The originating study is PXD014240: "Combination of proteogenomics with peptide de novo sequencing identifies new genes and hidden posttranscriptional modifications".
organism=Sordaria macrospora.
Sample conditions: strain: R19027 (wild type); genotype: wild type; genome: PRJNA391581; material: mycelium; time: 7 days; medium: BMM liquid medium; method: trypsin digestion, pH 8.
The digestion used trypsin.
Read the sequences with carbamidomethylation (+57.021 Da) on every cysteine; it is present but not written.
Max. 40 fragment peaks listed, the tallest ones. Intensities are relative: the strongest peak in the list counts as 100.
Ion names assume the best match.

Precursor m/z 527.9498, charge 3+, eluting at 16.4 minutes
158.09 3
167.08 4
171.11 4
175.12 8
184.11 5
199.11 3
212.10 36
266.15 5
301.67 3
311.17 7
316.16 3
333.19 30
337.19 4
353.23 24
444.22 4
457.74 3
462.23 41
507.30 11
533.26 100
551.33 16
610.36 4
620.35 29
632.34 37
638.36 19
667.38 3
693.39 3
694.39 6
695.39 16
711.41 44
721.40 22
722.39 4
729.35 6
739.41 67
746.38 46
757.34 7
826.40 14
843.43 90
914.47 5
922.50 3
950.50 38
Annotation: y1 = 175.12, y3 = 333.19, y4 = 462.23, y5 = 533.26, y6 = 632.34, y7 = 746.38, y8 = 843.43, b3 = 353.23, b5 = 551.33, b6 = 638.36, b7 = 739.41, b9 = 950.50, y1-NH3 = 158.09, y3-NH3 = 316.16, y4-H2O = 444.22, y7-NH3 = 729.35, y8-NH3 = 826.40, b6-H2O = 620.35, b6-NH3++ = 311.17, b7-H2O = 721.40, a6 = 610.36, a7 = 711.41, internal-VA = 171.11, internal-PN-CO = 184.11, internal-PT = 199.11, internal-PN = 212.10
Potential peptides:
- RPVPTSTPNVAEGTR (confidence 0.99)
Chemical formula: C66H112N22O23; Calculated monoisotopic mass: 1580.8271 Da; Bonds covered: 10 of 14; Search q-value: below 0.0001; Protein match: Uncharacterized protein (SMACR_01469, A0A8S8ZTA1); Protein positions: 706-720; Observed mass: 1580.828 Da